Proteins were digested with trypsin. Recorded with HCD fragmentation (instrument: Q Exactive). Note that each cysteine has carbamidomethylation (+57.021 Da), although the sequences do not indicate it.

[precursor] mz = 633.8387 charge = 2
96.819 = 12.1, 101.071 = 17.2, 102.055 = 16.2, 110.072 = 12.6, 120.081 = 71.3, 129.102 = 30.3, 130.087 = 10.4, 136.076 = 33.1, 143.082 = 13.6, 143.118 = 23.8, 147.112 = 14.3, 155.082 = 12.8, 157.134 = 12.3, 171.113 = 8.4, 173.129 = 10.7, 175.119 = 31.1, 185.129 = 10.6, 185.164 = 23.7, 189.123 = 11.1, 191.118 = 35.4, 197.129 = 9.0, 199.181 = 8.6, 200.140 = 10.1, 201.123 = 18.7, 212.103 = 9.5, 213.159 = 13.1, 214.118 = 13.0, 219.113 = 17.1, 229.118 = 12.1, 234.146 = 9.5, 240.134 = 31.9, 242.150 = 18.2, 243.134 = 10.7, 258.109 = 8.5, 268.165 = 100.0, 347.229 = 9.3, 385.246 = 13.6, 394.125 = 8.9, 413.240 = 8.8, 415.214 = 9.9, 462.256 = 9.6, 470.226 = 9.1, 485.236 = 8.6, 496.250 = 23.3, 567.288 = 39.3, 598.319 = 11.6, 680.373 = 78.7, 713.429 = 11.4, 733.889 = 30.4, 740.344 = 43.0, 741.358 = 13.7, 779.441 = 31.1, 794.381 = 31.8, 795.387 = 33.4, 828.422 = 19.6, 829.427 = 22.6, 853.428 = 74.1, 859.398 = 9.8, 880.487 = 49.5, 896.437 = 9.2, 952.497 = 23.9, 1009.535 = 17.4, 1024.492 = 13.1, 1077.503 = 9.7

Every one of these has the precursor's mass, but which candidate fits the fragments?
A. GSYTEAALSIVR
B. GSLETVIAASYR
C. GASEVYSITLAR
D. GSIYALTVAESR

B. How many b and y ions does each candidate match? 1 for A, 7 for B, 1 for C and 2 for D.

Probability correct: 0.99
Annotated peaks: 175.12 y1 +R; 496.25 y4 +ASY; 567.29 y5 +A; 680.37 y6 +I; 779.44 y7 +V; 880.49 y8 +T; 1009.54 y9 +E; 240.13 b3-H2O; 470.23 b5-H2O; 385.25 int TVIA; 102.06 E immonium; 136.08 Y immonium